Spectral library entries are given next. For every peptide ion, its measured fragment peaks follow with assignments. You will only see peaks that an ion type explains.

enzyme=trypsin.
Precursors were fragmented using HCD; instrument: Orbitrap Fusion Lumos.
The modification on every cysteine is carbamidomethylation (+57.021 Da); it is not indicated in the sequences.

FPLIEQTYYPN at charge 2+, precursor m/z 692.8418
133.060 | 0.026 [y1],
136.075 | 0.183 [immonium Y],
213.086 | 0.120 [y2-NH3],
230.113 | 1.000 [y2],
324.227 | 0.040 [internal PLI],
358.213 | 0.028 [b3],
393.176 | 0.086 [y3],
453.268 | 0.034 [internal PLIE],
471.294 | 0.033 [b4],
581.329 | 0.060 [internal PLIEQ],
728.396 | 0.056 [b6],
811.431 | 0.084 [b7-H2O],
829.445 | 0.038 [b7],
974.501 | 0.057 [b8-H2O],
992.511 | 0.052 [b8],
1155.572 | 0.057 [b9]
How sure: firm